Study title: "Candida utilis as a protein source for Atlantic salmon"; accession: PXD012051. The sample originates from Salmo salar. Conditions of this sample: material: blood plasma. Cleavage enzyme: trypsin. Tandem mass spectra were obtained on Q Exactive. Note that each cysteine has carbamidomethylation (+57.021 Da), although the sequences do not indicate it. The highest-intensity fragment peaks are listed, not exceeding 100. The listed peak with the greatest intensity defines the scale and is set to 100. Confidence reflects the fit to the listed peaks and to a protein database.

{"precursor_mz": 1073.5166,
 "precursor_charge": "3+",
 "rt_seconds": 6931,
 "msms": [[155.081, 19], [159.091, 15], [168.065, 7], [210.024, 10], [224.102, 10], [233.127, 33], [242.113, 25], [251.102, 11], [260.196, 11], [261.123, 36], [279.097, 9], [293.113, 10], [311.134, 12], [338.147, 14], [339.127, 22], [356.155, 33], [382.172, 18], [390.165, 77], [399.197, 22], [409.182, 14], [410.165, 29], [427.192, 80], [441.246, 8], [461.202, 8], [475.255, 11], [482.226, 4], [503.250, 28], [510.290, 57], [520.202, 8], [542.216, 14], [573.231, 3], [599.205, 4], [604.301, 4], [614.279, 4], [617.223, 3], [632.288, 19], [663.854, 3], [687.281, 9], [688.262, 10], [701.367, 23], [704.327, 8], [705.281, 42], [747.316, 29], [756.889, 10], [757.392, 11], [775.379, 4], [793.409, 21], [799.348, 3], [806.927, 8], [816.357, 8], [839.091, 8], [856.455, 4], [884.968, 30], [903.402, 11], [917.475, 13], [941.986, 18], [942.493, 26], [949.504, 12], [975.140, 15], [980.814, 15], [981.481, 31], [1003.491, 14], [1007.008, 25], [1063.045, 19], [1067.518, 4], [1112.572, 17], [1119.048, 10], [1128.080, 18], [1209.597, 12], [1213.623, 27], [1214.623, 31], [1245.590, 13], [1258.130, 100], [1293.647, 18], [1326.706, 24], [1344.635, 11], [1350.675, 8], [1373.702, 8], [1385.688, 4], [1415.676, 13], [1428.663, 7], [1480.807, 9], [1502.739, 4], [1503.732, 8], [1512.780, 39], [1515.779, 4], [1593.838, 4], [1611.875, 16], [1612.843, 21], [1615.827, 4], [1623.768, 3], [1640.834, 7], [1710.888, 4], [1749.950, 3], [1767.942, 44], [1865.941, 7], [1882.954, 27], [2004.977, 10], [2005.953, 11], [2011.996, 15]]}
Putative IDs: unidentified
Neutral mass: 3217.528 Da